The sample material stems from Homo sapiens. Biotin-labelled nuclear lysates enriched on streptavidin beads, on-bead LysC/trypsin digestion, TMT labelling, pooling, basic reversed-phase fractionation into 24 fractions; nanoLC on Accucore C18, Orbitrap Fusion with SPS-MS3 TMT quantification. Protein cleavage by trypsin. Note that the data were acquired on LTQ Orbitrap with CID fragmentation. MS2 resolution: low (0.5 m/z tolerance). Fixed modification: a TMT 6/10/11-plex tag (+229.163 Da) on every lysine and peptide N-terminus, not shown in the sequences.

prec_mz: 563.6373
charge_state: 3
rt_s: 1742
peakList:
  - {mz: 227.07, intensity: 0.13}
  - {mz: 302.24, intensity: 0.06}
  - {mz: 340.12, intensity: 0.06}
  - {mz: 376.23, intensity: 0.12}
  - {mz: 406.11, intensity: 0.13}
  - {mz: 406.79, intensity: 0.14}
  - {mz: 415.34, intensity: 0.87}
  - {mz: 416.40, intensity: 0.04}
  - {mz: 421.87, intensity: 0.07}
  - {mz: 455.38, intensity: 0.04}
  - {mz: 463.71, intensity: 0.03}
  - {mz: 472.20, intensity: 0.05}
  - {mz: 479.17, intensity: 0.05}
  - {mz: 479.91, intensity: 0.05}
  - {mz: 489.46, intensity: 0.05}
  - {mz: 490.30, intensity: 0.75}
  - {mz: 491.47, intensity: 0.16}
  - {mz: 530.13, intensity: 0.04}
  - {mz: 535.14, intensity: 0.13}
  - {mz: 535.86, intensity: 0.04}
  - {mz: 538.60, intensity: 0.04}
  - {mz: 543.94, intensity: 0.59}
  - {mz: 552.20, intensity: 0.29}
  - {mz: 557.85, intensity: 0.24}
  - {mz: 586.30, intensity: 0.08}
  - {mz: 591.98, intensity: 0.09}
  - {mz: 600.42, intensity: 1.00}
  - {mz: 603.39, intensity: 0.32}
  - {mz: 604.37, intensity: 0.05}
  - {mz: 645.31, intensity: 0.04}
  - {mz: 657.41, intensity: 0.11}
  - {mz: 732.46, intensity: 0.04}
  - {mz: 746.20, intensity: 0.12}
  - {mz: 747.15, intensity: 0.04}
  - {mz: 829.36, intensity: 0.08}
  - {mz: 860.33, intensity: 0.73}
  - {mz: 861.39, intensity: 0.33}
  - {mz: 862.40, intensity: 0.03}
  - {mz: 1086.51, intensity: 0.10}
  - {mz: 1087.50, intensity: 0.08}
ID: NDWTNPEINK - 99%
Modified residues: only the fixed ones
Calculated mass: 1687.8935 Da
Bonds covered: 7 of 9
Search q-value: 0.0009
Protein: ER membrane protein complex subunit 8 (EMC8, O43402)
Position in protein: 195-204
Organism: Homo sapiens
Assigned peaks: 600.42 = b8++, 415.34 = y5++, 490.30 = y2+, 860.33 = b5+, 543.94 = b7++, 861.39 = b5+ iso1, 603.39 = y3+, 557.85 = parent-H2O+++, 491.47 = y2+ iso1, 406.11 = y5-H2O++, 376.23 = y1+, 746.20 = b4+, 657.41 = b9++, 1086.51 = b7+, 1087.50 = b7+ iso1, 829.36 = y5+, 586.30 = y3-NH3+, 421.87 = b5-H2O++, 302.24 = y3++, 479.17 = b6++, 604.37 = y3+ iso1, 732.46 = y4+, 747.15 = b4+ iso1, 645.31 = b3+